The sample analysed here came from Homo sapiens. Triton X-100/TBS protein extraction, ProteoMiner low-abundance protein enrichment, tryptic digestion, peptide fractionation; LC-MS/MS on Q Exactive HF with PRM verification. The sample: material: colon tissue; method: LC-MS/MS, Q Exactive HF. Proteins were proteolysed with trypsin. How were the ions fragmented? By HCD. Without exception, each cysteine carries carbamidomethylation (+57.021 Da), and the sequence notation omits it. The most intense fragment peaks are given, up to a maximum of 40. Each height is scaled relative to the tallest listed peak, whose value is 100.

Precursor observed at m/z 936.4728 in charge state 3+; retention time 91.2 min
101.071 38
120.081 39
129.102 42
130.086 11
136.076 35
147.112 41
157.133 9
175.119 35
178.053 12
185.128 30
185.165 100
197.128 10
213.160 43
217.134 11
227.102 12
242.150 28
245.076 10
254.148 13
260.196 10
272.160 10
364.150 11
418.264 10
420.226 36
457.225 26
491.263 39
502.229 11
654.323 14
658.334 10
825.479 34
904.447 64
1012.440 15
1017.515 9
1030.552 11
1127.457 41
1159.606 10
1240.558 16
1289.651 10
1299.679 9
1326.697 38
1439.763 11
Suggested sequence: VLDELVRPFQEIQIDDNEYACLK - confident
Elemental formula: C124H195N31O41S; Calculated mass: 2806.3847 Da; Precursor neutral mass: 2806.397 Da
Peak annotations: 185.165 is a2; 213.160 is b2; 129.102 is y1-H2O; 1127.457 is y9; 147.112 is y1; 491.263 is y4; 120.081 is immonium F; 101.071 is immonium Q; 1326.697 is b11; 420.226 is y3; 136.076 is immonium Y; 825.479 is b7; 242.150 is internal IQ; 457.225 is b4; 1240.558 is y10; 1012.440 is y8; 654.323 is y5; 130.086 is y1-NH3; 1439.763 is b12; 502.229 is internal PFQE; 364.150 is internal EYA; 260.196 is y2; 245.076 is internal DE